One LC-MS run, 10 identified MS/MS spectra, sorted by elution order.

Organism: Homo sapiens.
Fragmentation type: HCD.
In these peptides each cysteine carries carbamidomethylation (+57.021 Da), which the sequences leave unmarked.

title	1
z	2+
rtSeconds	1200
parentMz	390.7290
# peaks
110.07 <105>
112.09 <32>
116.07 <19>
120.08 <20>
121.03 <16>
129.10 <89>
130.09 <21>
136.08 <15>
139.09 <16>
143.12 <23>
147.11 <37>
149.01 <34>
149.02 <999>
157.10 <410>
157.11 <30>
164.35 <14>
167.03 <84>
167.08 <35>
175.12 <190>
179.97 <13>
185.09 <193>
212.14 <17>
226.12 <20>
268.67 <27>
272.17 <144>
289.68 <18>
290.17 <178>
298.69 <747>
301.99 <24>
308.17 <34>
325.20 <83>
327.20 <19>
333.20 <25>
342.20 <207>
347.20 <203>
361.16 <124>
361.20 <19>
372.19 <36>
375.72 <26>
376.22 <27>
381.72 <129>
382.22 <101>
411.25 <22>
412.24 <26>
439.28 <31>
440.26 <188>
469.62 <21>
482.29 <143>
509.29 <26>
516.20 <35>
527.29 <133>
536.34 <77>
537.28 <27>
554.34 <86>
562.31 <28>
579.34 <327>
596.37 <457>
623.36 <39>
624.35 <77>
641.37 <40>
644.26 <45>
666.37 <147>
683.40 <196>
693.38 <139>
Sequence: PSRPAPR (90%)
Modifications: none
Precursor error: +4.1 ppm
Backbone bonds with an ion: 5 of 6
Order not shown by the fragments: P4-A5
Fragment matches: [(112.09, "Imm-R-17"), (157.10, "a2"), (157.11, "y1-18"), (167.08, "b2-18"), (175.12, "y1"), (185.09, "b2"), (272.17, "y2"), (290.17, "y5-17(2+)"), (298.69, "y5(2+)"), (325.20, "y3-18"), (333.20, "y6-18(2+)"), (342.20, "y6(2+)"), (381.72, "precursor-18(2+)"), (440.26, "y4"), (579.34, "y5-17"), (596.37, "y5"), (666.37, "y6-17"), (683.40, "y6")]

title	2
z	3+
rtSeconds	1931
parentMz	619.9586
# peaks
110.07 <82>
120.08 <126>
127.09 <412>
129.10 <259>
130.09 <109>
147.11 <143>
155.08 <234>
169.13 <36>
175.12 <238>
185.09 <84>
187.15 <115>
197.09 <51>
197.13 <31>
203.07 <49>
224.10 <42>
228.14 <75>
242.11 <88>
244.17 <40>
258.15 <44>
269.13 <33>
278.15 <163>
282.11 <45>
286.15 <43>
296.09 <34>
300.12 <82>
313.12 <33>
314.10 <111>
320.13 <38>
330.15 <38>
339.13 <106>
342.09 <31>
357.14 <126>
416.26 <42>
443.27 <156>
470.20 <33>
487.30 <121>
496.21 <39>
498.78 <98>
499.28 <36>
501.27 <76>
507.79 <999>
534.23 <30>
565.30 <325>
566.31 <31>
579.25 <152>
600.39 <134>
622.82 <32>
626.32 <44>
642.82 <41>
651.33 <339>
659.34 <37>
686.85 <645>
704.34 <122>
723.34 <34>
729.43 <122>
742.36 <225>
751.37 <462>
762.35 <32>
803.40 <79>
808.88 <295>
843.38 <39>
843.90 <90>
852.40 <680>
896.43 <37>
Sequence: GPSDEAGDDERELALQR (99%)
Modifications: none
Precursor error: +2.1 ppm
Backbone bonds with an ion: 14 of 16
Source protein: Voltage-gated potassium channel KCNC4 (KCNC4, Q03721)
Order not shown by the fragments: G1-P2, L15-Q16
Fragment matches: [(127.09, "a2"), (155.08, "b2"), (175.12, "y1"), (185.09, "internal PS"), (203.07, "internal SD"), (224.10, "b3-18"), (242.11, "b3"), (282.11, "internal PSD-18"), (286.15, "y2-17"), (300.12, "internal PSD"), (339.13, "b4-18"), (357.14, "b4"), (416.26, "y3"), (443.27, "y7(2+)"), (487.30, "y4"), (498.78, "y8-18(2+)"), (499.28, "y8-17(2+)"), (507.79, "y8(2+)"), (565.30, "y9(2+)"), (600.39, "y5"), (622.82, "y10(2+)"), (642.82, "y11-17(2+)"), (651.33, "y11(2+)"), (686.85, "y12(2+)"), (729.43, "y6"), (742.36, "y13-18(2+)"), (751.37, "y13(2+)"), (808.88, "y14(2+)"), (852.40, "y15(2+)")]

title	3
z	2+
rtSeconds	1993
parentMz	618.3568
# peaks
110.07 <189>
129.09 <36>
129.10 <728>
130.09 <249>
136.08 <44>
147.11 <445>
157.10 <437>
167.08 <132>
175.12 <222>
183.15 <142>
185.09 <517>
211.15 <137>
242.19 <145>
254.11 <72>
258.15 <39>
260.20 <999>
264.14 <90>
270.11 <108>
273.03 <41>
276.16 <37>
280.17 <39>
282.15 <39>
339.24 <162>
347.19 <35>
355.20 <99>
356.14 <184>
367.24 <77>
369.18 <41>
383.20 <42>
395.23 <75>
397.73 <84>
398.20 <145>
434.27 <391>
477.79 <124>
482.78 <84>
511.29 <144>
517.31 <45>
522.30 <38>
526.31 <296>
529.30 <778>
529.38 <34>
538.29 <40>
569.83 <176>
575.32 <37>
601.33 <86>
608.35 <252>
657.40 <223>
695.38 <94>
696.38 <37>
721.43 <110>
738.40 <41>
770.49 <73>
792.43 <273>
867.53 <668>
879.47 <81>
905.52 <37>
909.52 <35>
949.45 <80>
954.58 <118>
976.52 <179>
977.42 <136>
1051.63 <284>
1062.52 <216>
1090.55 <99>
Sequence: PSPSPIKPGDIK (99%)
Modifications: none
Precursor error: +5.6 ppm
Backbone bonds with an ion: 9 of 11
Source protein: Ubiquitin recognition factor in ER-associated degradation protein 1 (UFD1, Q92890)
Order not shown by the fragments: P8-D10
Fragment matches: [(129.10, "y1-18"), (130.09, "y1-17"), (147.11, "y1"), (157.10, "a2"), (167.08, "b2-18"), (183.15, "internal PI-28"), (185.09, "b2"), (211.15, "internal PI"), (242.19, "y2-18"), (260.20, "y2"), (264.14, "b3-18"), (270.11, "internal PGD"), (282.15, "b3"), (339.24, "internal PIK"), (369.18, "b4"), (383.20, "internal PGDI"), (395.23, "internal PSPI"), (398.20, "internal KPGD"), (434.27, "y8(2+)"), (477.79, "y9(2+)"), (511.29, "y5-18"), (517.31, "y10-18(2+)"), (526.31, "y10(2+)"), (529.30, "y5"), (569.83, "y11(2+)"), (608.35, "internal PIKPGD"), (657.40, "y6"), (770.49, "y7"), (867.53, "y8"), (976.52, "b10"), (1051.63, "y10")]

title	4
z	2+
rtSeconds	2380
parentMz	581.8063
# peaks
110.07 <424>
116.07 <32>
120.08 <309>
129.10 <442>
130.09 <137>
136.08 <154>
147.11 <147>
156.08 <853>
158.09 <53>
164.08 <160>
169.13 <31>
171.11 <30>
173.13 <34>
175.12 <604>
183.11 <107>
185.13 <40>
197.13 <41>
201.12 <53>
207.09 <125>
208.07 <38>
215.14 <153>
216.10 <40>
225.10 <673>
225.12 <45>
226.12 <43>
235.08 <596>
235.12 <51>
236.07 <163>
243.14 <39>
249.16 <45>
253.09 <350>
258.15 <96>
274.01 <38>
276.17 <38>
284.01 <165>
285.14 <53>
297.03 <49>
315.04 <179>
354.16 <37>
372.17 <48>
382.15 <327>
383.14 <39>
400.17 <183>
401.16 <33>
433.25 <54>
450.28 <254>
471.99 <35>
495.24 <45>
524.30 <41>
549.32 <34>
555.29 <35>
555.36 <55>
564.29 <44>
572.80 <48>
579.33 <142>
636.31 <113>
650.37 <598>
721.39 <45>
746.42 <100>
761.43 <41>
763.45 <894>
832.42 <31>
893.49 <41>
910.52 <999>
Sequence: N(+0.98)HFIAEFKR (99%)
Modifications: deamidation on N1
Precursor error: +4.3 ppm
Backbone bonds with an ion: 7 of 8
Source protein: Heat shock cognate 71 kDa protein (HSPA8, P11142)
Order not shown by the fragments: F7-K8
Fragment matches: [(110.07, "Imm-H"), (120.08, "Imm-F"), (158.09, "y1-17"), (175.12, "y1"), (185.13, "internal IA"), (225.10, "a2"), (235.08, "b2-18"), (236.07, "b2-17"), (253.09, "b2"), (276.17, "internal FK"), (285.14, "internal HF"), (372.17, "a3"), (382.15, "b3-18"), (400.17, "b3"), (450.28, "y3"), (495.24, "b4-18"), (524.30, "y8(2+)"), (572.80, "precursor-18(2+)"), (579.33, "y4"), (650.37, "y5"), (746.42, "y6-17"), (763.45, "y6"), (893.49, "y7-17"), (910.52, "y7")]

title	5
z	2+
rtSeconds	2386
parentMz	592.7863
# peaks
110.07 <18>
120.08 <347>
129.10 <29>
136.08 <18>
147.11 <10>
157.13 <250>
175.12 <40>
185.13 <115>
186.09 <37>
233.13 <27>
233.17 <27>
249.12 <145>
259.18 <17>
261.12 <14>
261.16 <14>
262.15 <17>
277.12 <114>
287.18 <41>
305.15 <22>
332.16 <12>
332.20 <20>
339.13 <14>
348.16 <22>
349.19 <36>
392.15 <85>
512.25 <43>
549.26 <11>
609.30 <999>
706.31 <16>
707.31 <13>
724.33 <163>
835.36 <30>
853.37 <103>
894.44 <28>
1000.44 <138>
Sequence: ALFEDPYSSR (99%)
Modifications: none
Precursor error: +6.0 ppm
Backbone bonds with an ion: 8 of 9
Order not shown by the fragments: A1-L2
Fragment matches: [(120.08, "Imm-F"), (136.08, "Imm-Y"), (157.13, "a2"), (175.12, "y1"), (185.13, "b2"), (233.13, "internal PY-28"), (233.17, "internal LF-28"), (249.12, "internal FE-28"), (261.12, "internal PY"), (261.16, "internal LF"), (262.15, "y2"), (277.12, "internal FE"), (305.15, "y5(2+)"), (332.16, "y3-17"), (332.20, "b3"), (348.16, "internal PYS"), (349.19, "y3"), (392.15, "internal FED"), (512.25, "y4"), (609.30, "y5"), (706.31, "y6-18"), (707.31, "y6-17"), (724.33, "y6"), (835.36, "y7-18"), (853.37, "y7"), (1000.44, "y8")]

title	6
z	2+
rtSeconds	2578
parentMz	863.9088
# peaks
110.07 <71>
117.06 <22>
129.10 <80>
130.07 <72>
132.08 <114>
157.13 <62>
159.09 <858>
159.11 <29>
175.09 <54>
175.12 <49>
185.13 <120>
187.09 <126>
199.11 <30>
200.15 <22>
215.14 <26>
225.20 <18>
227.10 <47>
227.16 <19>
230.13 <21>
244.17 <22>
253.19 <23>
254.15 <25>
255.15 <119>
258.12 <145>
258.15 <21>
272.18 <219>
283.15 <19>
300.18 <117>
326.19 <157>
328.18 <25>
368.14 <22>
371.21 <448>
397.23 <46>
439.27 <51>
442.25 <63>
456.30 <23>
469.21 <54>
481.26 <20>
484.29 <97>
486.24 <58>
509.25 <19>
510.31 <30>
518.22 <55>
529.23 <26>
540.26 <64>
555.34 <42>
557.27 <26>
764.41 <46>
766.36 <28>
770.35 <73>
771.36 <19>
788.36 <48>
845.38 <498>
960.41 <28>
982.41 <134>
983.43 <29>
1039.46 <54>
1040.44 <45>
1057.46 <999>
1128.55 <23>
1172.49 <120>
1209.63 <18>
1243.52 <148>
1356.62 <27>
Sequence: LAWLADPDGGGRPETDG (99%)
Modifications: none
Precursor error: +4.2 ppm
Backbone bonds with an ion: 9 of 16
Source protein: Voltage-gated potassium channel KCNC4 (KCNC4, Q03721)
Order not shown by the fragments: L1-A2, G10-R12, P13-G17
Fragment matches: [(157.13, "a2"), (159.09, "Imm-W"), (185.13, "b2"), (199.11, "internal PE-28"), (227.10, "internal PE"), (230.13, "internal AW-28"), (258.12, "internal AW"), (328.18, "internal GGGR"), (371.21, "b3"), (442.25, "internal AWLA"), (456.30, "a4"), (484.29, "b4"), (486.24, "internal WLAD"), (518.22, "y5"), (529.23, "y11(2+)"), (555.34, "b5"), (770.35, "y8-18"), (788.36, "y8"), (845.38, "y9"), (960.41, "y10"), (1040.44, "y11-17"), (1057.46, "y11"), (1172.49, "y12"), (1243.52, "y13"), (1356.62, "y14")]

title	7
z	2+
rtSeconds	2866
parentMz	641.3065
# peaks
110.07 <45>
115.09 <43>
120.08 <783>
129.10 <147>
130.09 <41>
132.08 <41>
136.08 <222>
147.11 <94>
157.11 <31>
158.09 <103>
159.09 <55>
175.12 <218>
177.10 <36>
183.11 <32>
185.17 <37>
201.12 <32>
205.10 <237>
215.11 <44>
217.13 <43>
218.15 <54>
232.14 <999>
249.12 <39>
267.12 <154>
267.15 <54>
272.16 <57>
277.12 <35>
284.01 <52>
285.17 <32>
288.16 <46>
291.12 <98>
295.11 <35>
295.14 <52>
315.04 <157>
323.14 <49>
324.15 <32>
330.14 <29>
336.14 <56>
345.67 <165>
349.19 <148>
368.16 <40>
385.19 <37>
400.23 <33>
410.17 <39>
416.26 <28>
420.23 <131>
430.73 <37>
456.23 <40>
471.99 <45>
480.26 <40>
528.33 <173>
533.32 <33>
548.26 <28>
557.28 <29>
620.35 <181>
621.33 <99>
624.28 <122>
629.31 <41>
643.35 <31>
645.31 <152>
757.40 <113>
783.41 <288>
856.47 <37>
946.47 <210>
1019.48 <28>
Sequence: FGMYYSLAMAK (99%)
Modifications: none
Precursor error: +4.0 ppm
Backbone bonds with an ion: 9 of 10
Order not shown by the fragments: F1-G2
Fragment matches: [(120.08, "Imm-F"), (129.10, "y1-18"), (130.09, "y1-17"), (136.08, "Imm-Y"), (147.11, "y1"), (177.10, "a2"), (201.12, "y2-17"), (205.10, "b2"), (218.15, "y2"), (272.16, "internal SLA"), (336.14, "b3"), (349.19, "y3"), (420.23, "y4"), (533.32, "y5"), (620.35, "y6"), (783.41, "y7"), (946.47, "y8")]

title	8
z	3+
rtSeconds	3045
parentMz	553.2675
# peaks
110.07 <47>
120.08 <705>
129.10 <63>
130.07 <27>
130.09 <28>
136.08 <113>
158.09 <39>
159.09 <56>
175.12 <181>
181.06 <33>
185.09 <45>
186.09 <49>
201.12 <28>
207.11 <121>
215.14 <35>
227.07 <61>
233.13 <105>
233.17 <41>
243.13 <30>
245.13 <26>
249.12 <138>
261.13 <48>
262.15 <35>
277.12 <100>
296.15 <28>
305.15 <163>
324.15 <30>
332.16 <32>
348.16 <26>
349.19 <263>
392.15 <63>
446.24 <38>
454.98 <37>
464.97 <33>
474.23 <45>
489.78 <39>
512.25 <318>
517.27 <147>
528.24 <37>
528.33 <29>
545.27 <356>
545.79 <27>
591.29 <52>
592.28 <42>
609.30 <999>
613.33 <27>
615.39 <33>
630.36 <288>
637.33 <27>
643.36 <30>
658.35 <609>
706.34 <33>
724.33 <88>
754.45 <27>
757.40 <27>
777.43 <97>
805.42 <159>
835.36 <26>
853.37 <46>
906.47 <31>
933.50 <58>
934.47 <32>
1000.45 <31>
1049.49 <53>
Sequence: RMWALFEDPYSSR (99%)
Modifications: none
Precursor error: +5.3 ppm
Backbone bonds with an ion: 10 of 12
Order not shown by the fragments: R1-W3
Fragment matches: [(120.08, "Imm-F"), (136.08, "Imm-Y"), (158.09, "y1-17"), (159.09, "Imm-W"), (175.12, "y1"), (233.13, "internal PY-28"), (245.13, "y2-17"), (249.12, "internal FE-28"), (261.13, "internal PY"), (262.15, "y2"), (277.12, "internal FE"), (296.15, "y5-18(2+)"), (305.15, "y5(2+)"), (332.16, "y3-17"), (348.16, "internal PYS"), (349.19, "y3"), (392.15, "internal FED"), (446.24, "a3"), (474.23, "b3"), (512.25, "y4"), (517.27, "a4"), (528.24, "b4-17"), (545.27, "b4"), (591.29, "y5-18"), (592.28, "y5-17"), (609.30, "y5"), (630.36, "a5"), (658.35, "b5"), (724.33, "y6"), (777.43, "a6"), (805.42, "b6"), (835.36, "y7-18"), (853.37, "y7"), (906.47, "a7"), (934.47, "b7"), (1000.45, "y8"), (1049.49, "b8")]

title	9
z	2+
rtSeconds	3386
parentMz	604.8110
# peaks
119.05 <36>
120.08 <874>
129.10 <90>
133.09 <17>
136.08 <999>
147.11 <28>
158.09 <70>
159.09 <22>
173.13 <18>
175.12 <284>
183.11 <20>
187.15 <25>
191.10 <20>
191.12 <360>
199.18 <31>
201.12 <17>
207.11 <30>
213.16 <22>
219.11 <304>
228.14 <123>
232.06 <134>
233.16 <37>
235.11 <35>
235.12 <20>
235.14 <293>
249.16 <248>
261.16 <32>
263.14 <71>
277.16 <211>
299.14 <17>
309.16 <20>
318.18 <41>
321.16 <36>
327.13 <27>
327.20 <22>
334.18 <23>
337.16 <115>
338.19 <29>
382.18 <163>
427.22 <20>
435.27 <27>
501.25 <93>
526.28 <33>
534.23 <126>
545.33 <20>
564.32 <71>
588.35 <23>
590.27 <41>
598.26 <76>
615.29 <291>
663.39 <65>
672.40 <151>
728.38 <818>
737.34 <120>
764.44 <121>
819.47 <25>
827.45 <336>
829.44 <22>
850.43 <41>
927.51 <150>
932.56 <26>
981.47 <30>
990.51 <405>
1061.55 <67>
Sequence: FAYVLNYYR (99%)
Modifications: none
Precursor error: +4.0 ppm
Backbone bonds with an ion: 8 of 8
Order not shown by the fragments: none
Fragment matches: [(120.08, "Imm-F"), (136.08, "Imm-Y"), (158.09, "y1-17"), (175.12, "y1"), (191.12, "a2"), (207.11, "internal AY-28"), (213.16, "internal VL"), (219.11, "b2"), (228.14, "internal LN"), (235.11, "internal AY"), (235.14, "internal YV-28"), (263.14, "internal YV"), (299.14, "internal YY-28"), (321.16, "y2-17"), (327.13, "internal YY"), (327.20, "internal VLN"), (334.18, "internal AYV"), (338.19, "y2"), (382.18, "b3"), (501.25, "y3"), (598.26, "y4-17"), (615.29, "y4"), (728.38, "y5"), (827.45, "y6"), (990.51, "y7"), (1061.55, "y8")]

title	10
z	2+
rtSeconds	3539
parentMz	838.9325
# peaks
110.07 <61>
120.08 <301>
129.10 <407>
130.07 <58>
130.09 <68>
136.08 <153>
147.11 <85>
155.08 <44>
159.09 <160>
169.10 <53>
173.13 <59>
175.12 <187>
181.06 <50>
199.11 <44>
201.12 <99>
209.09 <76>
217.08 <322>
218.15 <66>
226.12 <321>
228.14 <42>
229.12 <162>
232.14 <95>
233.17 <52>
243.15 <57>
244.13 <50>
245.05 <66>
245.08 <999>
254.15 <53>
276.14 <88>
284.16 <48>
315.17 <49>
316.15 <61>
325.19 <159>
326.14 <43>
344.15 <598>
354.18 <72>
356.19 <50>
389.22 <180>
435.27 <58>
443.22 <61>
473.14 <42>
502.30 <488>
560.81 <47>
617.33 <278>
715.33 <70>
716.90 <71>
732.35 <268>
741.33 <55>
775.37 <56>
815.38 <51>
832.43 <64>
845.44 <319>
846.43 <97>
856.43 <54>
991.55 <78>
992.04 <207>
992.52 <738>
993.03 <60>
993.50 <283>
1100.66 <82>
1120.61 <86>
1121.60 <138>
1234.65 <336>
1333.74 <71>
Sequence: DEVVNKFLDDLGNAK (99%)
Modifications: none
Precursor error: +5.2 ppm
Backbone bonds with an ion: 12 of 14
Source protein: BAG family molecular chaperone regulator 2 (BAG2, O95816)
Order not shown by the fragments: D1-E2, G12-N13
Fragment matches: [(120.08, "Imm-F"), (129.10, "y1-18"), (130.09, "y1-17"), (147.11, "y1"), (201.12, "y2-17"), (217.08, "a2"), (218.15, "y2"), (229.12, "internal EV"), (243.15, "internal NK"), (245.08, "b2"), (315.17, "y3-17"), (316.15, "a3"), (326.14, "b3-18"), (344.15, "b3"), (356.19, "internal LGNA"), (389.22, "y4"), (443.22, "b4"), (502.30, "y5"), (560.81, "y10(2+)"), (617.33, "y6"), (715.33, "y7-17"), (716.90, "y13(2+)"), (732.35, "y7"), (832.43, "b7"), (845.44, "y8"), (992.52, "y9"), (1120.61, "y10"), (1234.65, "y11")]